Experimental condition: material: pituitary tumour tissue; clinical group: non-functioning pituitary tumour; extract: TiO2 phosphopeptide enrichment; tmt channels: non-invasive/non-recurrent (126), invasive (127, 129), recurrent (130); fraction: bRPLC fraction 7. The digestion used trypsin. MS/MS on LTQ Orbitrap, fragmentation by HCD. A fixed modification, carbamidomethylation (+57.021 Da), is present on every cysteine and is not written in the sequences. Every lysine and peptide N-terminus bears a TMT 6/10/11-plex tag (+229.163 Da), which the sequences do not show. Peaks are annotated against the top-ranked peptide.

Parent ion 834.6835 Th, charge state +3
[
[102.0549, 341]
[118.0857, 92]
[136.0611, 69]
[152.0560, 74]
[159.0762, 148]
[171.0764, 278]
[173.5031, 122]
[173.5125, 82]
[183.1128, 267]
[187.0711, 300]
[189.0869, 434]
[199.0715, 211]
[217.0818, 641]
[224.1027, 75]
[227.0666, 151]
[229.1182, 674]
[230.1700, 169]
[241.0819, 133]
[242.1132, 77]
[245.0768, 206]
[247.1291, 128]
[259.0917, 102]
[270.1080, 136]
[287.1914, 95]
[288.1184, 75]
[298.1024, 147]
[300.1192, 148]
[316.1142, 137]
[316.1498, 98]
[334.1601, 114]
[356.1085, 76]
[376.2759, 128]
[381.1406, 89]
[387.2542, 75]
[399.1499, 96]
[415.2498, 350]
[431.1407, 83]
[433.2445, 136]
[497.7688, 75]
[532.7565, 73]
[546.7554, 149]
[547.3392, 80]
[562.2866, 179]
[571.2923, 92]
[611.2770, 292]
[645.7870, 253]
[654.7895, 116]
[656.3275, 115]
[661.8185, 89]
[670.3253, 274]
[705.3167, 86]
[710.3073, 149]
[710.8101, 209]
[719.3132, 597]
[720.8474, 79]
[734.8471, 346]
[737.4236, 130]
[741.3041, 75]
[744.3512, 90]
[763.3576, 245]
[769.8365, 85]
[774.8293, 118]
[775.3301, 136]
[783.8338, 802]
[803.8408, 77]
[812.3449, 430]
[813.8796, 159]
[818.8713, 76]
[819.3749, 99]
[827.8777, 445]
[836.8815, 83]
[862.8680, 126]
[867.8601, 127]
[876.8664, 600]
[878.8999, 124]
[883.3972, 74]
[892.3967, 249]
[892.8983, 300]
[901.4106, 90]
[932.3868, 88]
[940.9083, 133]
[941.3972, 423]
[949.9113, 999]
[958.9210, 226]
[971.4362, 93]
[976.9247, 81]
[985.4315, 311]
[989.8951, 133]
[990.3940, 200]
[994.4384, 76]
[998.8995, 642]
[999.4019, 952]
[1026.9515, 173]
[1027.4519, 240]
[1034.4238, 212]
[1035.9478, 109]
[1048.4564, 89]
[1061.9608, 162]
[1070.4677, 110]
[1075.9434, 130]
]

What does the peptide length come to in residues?
Length: 20 residues.

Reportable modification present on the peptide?
Yes, the peptide carries phosphorylation on S5.

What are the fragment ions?
118.0857 -> y1+; 247.1291 -> y2+; 334.1601 -> y3+; 287.1914 -> b1+; 415.2498 -> b2+; 546.7554 -> b7++; 611.2770 -> b8++; 654.7895 -> b9++; 719.3132 -> b10++; 783.8338 -> b11++; 812.3449 -> b12++; 876.8664 -> b13++; 998.8995 -> b15++; 1034.4238 -> b16++; 229.1182 -> y2-H2O+; 316.1498 -> y3-H2O+; 737.4236 -> b5-H3PO4+; 433.2445 -> b6-H3PO4++; 497.7688 -> b7-H3PO4++; 562.2866 -> b8-H3PO4++; 645.7870 -> b9-H2O++; 670.3253 -> b10-H3PO4++; 710.3073 -> b10-H2O++; 734.8471 -> b11-H3PO4++; 774.8293 -> b11-H2O++; 763.3576 -> b12-H3PO4++; 827.8777 -> b13-H3PO4++; 867.8601 -> b13-H2O++; 892.3967 -> b14-H3PO4++; 932.3868 -> b14-H2O++; 949.9113 -> b15-H3PO4++; 989.8951 -> b15-H2O++; 990.3940 -> b15-NH3++; 985.4315 -> b16-H3PO4++; 1035.9478 -> b17-H3PO4++; 1075.9434 -> b17-H2O++; 387.2542 -> a2+; 159.0762 -> internal EG-CO; 171.0764 -> internal TS-H2O; 187.0711 -> internal EG; 189.0869 -> internal TS; 199.0715 -> internal ES-H2O; 217.0818 -> internal ES; 227.0666 -> internal ED-H2O; 241.0819 -> internal EE-H2O; 245.0768 -> internal ED; 259.0917 -> internal EE; 270.1080 -> internal DAT-H2O; 288.1184 -> internal DAT; 298.1024 -> internal EEG-H2O; 316.1142 -> internal EEG; 431.1407 -> internal GEED; 102.0549 -> Imm-E; 230.1700 -> intact tag; 710.8101 -> b10-H2O++ isotope; 775.3301 -> b11-H2O++ isotope; 892.8983 -> b14-H3PO4++ isotope; 999.4019 -> b15++ isotope

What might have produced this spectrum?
{"GQPRS(ph)QEESEEGEEDATSEV": "very strong"}

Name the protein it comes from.
Secretogranin-1 (CHGB, P05060), residues 255 to 274.

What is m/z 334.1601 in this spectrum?
Ion: y3+. m/z: 334.1601. Corresponds to the last 3 residues (SEV), charge 1+.

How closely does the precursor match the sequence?
Using the theoretical m/z of 834.6833, one obtains an error of +0.2 ppm.